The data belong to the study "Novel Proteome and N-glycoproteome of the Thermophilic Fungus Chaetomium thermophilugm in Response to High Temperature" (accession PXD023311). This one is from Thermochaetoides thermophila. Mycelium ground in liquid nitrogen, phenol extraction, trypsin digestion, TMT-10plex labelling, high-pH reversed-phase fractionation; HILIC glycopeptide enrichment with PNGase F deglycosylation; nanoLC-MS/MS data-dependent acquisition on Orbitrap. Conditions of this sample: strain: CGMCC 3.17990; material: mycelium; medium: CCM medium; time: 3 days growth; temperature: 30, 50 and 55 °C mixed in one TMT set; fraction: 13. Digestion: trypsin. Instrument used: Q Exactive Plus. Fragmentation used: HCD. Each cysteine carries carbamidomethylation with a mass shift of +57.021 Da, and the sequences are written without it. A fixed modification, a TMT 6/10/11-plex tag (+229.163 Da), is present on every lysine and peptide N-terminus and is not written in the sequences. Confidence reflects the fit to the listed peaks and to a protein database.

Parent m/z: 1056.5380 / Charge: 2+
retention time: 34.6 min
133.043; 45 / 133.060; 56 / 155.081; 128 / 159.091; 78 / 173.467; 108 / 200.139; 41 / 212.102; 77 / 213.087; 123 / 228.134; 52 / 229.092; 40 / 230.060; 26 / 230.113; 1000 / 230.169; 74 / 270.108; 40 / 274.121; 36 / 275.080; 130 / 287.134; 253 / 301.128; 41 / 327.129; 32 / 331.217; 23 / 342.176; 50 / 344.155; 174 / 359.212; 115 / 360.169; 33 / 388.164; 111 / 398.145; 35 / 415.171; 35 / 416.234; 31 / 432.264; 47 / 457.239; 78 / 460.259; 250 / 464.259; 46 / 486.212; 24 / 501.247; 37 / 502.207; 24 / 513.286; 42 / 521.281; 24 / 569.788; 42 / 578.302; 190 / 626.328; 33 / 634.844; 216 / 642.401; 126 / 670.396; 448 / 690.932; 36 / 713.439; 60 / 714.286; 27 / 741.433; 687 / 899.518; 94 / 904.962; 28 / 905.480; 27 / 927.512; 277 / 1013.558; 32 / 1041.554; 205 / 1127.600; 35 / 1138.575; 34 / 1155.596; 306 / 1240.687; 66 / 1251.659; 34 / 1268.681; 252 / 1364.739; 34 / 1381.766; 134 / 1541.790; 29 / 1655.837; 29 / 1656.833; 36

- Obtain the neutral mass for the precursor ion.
  2111.061 Da, i.e. (m/z − 1.00728) × 2.

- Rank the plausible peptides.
  ETPIAWNNLLCNIGGPN (0.99)

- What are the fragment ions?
  y_1 at 133.060, y_2 at 230.113, y_3 at 287.134, y_4 at 344.155, y_5 at 457.239, b_1 at 359.212, b_2 at 460.259, b_4 at 670.396, b_5 at 741.433, b_6 at 927.512, b_7 at 1041.554, b_8 at 1155.596, b_9 at 1268.681, b_10 at 1381.766, b_11 at 1541.790, b_12 at 1655.837, y_2-H2O at 212.102, y_2-NH3 at 213.087, y_3-NH3 at 270.108, y_4-NH3 at 327.129, y_7-NH3 at 714.286, b_8-NH3 at 1138.575, b_9-NH3 at 1251.659, b_10-NH3 at 1364.739, a_1 at 331.217, a_2 at 432.264, a_4 at 642.401, a_5 at 713.439, a_6 at 899.518, a_7 at 1013.558, a_8 at 1127.600, a_9 at 1240.687, int. GP at 155.081, int. NL-CO at 200.139, int. NL at 228.134, int. NN at 229.092, int. LC at 274.121, int. CN at 275.080, int. WN at 301.128, int. NNL at 342.176, int. LCN at 388.164, int. WNN at 415.171, int. NLLC at 501.247, imm(C(cam)) at 133.043, imm(W) at 159.091, intact tag at 230.169, b_12 M+1 at 1656.833

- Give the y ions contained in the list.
  y1, y2, y3, y4 and y5.

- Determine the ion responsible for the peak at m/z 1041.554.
  m/z: 1041.554 | Ion: b_7 | Description: the first 7 residues (ETPIAWN), charge 1+

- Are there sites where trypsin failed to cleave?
  No missed sites.

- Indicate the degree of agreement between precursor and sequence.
  m/z calculated: 1056.5409. Resulting error: -2.8 ppm.